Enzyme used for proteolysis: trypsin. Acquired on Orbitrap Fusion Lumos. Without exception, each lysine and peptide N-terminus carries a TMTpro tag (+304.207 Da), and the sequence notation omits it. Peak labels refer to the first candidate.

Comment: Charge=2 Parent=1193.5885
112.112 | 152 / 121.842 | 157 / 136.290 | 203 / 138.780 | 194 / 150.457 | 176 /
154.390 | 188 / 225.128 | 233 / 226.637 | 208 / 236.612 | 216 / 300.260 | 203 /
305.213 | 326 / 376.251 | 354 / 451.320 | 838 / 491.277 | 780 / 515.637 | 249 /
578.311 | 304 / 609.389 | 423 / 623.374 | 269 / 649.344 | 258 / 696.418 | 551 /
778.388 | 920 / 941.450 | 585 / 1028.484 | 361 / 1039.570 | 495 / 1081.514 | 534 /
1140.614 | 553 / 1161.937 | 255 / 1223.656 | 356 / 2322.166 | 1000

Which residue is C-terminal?
Lysine, K.

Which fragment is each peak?
451.320 (y1), 609.389 (y3), 696.418 (y4), 1039.570 (y8), 1140.614 (y9), 376.251 (b1), 491.277 (b2), 578.311 (b3), 649.344 (b4), 778.388 (b5), 941.450 (b6), 1028.484 (b7), 1223.656 (y10-64), 1081.514 (b8-18), 305.213 (tag ion)

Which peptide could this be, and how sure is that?
ADSAEYSAM(+15.99)TTGGQSSAK (confidence 0.99)

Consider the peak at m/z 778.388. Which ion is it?
m/z 778.388 is identified as b5, representing the first 5 residues (ADSAE), charge 1+.